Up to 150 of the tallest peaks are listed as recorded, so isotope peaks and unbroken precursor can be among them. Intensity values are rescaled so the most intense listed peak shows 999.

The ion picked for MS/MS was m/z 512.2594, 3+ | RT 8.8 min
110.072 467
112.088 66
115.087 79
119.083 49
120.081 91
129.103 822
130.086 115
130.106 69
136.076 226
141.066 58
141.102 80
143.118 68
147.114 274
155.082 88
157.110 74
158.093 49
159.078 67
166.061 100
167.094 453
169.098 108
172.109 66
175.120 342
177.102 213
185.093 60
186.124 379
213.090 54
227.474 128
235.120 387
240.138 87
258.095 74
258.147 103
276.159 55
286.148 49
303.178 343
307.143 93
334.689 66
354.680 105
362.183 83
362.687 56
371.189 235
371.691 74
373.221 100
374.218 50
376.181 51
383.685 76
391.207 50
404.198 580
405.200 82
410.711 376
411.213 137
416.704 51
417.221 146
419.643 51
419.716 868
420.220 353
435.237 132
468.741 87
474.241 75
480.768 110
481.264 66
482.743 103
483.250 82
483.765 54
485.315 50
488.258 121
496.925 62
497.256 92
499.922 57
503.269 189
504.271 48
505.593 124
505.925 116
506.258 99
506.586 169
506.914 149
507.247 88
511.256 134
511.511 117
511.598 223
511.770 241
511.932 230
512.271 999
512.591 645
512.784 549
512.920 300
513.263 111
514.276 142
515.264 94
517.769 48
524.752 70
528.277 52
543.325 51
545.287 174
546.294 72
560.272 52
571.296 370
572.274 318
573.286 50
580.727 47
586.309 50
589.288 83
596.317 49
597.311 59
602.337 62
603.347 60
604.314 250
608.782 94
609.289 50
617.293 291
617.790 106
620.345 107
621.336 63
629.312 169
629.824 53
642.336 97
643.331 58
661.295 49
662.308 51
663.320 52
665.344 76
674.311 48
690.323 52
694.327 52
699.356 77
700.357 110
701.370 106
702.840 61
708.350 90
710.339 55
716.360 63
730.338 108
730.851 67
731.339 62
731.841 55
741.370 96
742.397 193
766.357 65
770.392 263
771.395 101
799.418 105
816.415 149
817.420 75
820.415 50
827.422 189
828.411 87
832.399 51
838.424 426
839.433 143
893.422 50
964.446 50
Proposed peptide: (+57.02)-RPYAPGQHGPNQR
Estimated confidence: about even, 40%
Also possible: another sequence or form (about even, 60%)
Peak annotations: 110.072 (immonium H) | 112.088 (immonium R-NH3) | 136.076 (immonium Y) | 157.110 (y1-H2O) | 158.093 (y1-NH3) | 175.120 (y1) | 286.148 (y5²⁺) | 303.178 (y2) | 354.680 (y6²⁺) | 417.221 (y3) | 474.241 (b3) | 482.743 (b8²⁺) | 497.256 (y4-NH3) | 506.586 (parent-NH3³⁺) | 514.276 (y4) | 545.287 (b4) | 546.294 (b4+i) | 571.296 (y5) | 642.336 (b5) | 699.356 (b6) | 708.350 (y6) | 799.418 (a7) | 827.422 (b7) | 893.422 (y8)

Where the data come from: Digest: trypsin. How were the spectra acquired? On Q Exactive HF, using HCD.